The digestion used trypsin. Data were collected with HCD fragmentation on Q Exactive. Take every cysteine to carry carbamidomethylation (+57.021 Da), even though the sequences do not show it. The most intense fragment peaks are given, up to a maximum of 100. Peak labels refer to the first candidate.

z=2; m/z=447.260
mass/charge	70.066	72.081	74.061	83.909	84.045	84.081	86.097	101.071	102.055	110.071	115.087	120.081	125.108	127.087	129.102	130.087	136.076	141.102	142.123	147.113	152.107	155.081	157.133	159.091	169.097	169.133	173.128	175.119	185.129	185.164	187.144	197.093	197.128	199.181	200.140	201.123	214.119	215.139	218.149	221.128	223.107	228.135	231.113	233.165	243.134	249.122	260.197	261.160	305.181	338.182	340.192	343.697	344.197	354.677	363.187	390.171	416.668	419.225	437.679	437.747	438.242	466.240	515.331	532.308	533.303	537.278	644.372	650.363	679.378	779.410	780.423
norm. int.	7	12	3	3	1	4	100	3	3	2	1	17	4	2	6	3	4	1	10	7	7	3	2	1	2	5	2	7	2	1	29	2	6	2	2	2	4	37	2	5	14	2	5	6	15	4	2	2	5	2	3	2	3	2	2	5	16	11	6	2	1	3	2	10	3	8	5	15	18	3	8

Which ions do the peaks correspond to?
{"147.113": "y1", "218.149": "y2", "305.181": "y3", "419.225": "y4", "532.308": "y5", "679.378": "y6", "340.192": "y6^2", "780.423": "y7", "215.139": "b2", "129.102": "y1-H2O", "130.087": "y1-NH3", "200.140": "y2-H2O", "201.123": "y2-NH3", "197.128": "b2-H2O", "344.197": "b3-H2O", "187.144": "a2", "221.128": "internal TF-CO", "228.135": "internal IN", "231.113": "internal TF-H2O", "233.165": "internal FI-CO", "249.122": "internal TF", "261.160": "internal FI", "74.061": "Imm-T", "84.081": "Imm-K-NH3", "86.097": "Imm-L/I", "120.081": "Imm-F"}

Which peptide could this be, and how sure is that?
* LTFINSAK 99%

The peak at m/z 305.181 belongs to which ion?
It is y3 at m/z 305.181: the last 3 residues (SAK), charge 1+.

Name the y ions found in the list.
y1, y2, y3, y4, y5, y6 and y7.

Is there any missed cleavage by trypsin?
No missed sites.